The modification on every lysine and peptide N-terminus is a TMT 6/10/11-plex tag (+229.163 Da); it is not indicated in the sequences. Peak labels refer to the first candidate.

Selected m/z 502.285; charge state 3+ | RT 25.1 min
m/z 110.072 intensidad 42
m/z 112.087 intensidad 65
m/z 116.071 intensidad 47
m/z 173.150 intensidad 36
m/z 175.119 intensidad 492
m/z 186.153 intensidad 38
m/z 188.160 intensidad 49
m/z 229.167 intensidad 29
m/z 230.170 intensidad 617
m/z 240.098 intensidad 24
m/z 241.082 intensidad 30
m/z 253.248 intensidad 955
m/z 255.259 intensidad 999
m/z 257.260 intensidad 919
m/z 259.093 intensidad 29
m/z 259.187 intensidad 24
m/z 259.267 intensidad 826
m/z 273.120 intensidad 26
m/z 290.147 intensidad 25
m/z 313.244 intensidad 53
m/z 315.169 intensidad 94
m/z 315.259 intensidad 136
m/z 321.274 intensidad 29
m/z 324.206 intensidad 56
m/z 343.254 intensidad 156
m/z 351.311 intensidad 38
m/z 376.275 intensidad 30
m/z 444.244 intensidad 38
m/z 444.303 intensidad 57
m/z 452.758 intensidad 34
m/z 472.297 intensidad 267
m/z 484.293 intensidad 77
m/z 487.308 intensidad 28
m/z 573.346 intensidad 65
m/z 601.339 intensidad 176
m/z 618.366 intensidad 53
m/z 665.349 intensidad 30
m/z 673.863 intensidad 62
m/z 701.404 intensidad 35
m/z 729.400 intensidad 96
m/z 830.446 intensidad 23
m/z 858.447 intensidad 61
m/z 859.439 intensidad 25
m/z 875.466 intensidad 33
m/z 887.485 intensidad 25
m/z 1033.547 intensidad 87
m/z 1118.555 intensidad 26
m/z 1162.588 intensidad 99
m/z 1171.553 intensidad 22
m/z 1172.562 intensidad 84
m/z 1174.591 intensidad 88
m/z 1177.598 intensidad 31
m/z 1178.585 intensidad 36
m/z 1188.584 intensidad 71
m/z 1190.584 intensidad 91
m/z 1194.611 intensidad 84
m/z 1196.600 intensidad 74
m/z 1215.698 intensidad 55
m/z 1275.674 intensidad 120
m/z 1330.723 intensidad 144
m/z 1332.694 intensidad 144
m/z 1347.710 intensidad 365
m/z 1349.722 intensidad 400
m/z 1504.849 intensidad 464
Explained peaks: 175.119 -> y1, 290.147 -> y2, 324.206 -> y3++, 452.758 -> y5++, 1033.547 -> y6, 1162.588 -> y7, 343.254 -> b1, 472.297 -> b2, 601.339 -> b3, 729.400 -> b4, 858.447 -> b5, 1215.698 -> b6, 1330.723 -> b7, 273.120 -> y2-NH3, 887.485 -> y5-NH3, 444.244 -> y5-NH3++, 315.259 -> a1, 444.303 -> a2, 573.346 -> a3, 701.404 -> a4, 830.446 -> a5, 112.087 -> immonium R-NH3, 230.170 -> whole tag
Interpretation: LEEQEKDR
Reliability: secure, 99%
PTMs: only the fixed ones; Elemental formula: C58[13C]8H111N15[15N]2O22; Monoisotopic mass: 1503.8299 Da; Explained intensity: 30%; Cleavages seen: 7 of 7; Measured neutral mass: 1503.833 Da; Stretches of unproven order: none

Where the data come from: Sample source (organism): Lathyrus oleraceus subsp. oleraceus. Sample conditions: material: seed protein isolate. Digestion was done with trypsin. These spectra were measured on Q Exactive.